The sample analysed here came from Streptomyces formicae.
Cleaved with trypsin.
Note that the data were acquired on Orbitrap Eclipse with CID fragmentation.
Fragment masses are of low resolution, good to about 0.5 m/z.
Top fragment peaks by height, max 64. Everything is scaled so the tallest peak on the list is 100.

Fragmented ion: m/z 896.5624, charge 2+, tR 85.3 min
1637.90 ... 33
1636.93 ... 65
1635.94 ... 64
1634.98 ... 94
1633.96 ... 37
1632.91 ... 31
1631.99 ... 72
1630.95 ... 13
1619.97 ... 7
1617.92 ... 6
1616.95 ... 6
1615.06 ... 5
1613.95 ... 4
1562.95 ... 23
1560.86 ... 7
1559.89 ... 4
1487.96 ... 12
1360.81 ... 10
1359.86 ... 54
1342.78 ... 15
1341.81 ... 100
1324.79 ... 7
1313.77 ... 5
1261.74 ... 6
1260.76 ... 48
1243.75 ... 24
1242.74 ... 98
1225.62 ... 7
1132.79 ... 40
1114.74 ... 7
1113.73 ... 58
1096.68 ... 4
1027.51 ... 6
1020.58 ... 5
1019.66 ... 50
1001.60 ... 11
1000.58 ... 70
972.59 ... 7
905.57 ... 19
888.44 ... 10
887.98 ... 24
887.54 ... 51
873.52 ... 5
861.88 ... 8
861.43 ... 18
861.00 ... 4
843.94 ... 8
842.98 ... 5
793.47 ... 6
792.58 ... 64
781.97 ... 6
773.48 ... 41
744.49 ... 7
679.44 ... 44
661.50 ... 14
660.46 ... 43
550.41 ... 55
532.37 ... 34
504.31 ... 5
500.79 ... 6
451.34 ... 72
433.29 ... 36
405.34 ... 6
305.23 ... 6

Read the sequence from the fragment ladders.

With a charge of 2+, the precursor at m/z 896.5624 amounts to 1791.110 Da as a neutral molecule.

y series, C-terminal end first, starting from the mass of water plus a proton (19.018):
y1 451.34: +432.32 = K(+304.21)
y2 550.41: +99.07 = V
y3 679.44: +129.03 = E
y4 792.58: +113.14 = L/I
y5 905.57: +112.99 = L/I
y6 1019.66: +114.09 = N
y7 1132.79: +113.13 = L/I
y8 1260.76: +127.97 = Q
y9 1359.86: +99.10 = V
Gap between the last y ion and the whole peptide (MH+): 432.26 = Q with the terminal +304.21

b ladder (N-terminus first), start = proton (1.007):
b1 433.29: +432.28 = Q with the terminal +304.21
b2 532.37: +99.08 = V
b3 660.46: +128.09 = Q
b4 773.48: +113.02 = L/I
b6 1000.58: +227.10 = a gap that could be A + R, or L/I + N, or Q + V
b7 1113.73: +113.15 = L/I
b8 1242.74: +129.01 = E
b9 1341.81: +99.07 = V
Taking water and the last b ion from MH+ leaves 432.30 = K(+304.21)

Calculated mass 1791.112 Da; matched peptide (tmtpro)-QVQLNILEVK(tmtpro). The mass differences alone cannot distinguish L from I.

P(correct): 99%
Peak labels: 1341.81 is b9, 1242.74 is b8, 451.34 is y1, 1000.58 is b6, 792.58 is y4, 1113.73 is b7, 550.41 is y2, 1359.86 is y9, 1019.66 is y6, 1260.76 is y8, 679.44 is y3, 660.46 is b3, 773.48 is b4, 1132.79 is y7, 433.29 is b1, 532.37 is b2, 905.57 is y5, 1342.78 is b9 isotope, 661.50 is b3 isotope, 1001.60 is b6 isotope, 1360.81 is y9 isotope, 972.59 is a6, 1324.79 is b9-NH3, 1225.62 is b8-NH3, 1261.74 is y8 isotope, 405.34 is a1, 793.47 is y4 isotope, 1313.77 is a9, 504.31 is a2, 1020.58 is y6 isotope, 1096.68 is b7-NH3